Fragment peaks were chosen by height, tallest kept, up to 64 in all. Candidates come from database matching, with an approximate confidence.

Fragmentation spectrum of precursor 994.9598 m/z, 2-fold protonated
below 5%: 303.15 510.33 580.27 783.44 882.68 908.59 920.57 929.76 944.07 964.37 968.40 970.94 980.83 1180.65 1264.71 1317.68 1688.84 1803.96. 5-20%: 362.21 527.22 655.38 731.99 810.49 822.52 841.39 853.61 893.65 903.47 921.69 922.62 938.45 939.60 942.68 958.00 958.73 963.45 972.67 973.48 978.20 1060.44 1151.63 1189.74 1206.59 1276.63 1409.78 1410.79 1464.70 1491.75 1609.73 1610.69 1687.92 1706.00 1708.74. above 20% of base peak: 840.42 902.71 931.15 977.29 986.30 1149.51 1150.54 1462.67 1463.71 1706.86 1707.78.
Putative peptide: [+57.0215]-KPPFPTDGYGYEYNQR
Match confidence: 0.60
Could also be: K[+57.0215]PPFPTDGYGYEYNQR, 0.25
Observed mass: 1987.905 Da
What each peak is, assuming the first:
y2 303.15
b3-H2O 362.21
b4-NH3 510.33
b4 527.22
y4 580.27
y12 2+ 731.99
b7-H2O 822.52
b7 840.42
b7 iso1 841.39
y15 2+ 902.71
parent-H2O 2+ 986.30
b9 1060.44
y9 1149.51
y9 iso1 1150.54
b12 1409.78
y12 1462.67
y12 iso1 1463.71
y13 1609.73
y13 iso1 1610.69
y14 1706.86
y14 iso1 1707.78
y15 1803.96

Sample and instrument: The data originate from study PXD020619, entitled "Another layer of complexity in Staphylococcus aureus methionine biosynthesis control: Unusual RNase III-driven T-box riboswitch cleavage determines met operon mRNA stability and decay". Taxon: Staphylococcus aureus subsp. aureus str. Newman. Sample details: strain: Newman; material: cells; medium: chemically defined medium without methionine; treatment: methionine addition after methionine deprivation; dose: 10 mM methionine; time: 60 min after methionine addition; method: Orbitrap Elite, label-free. The digest was prepared with trypsin. Peptide fragmentation: CID. Low-resolution MS/MS; allow 0.5 m/z on fragment masses.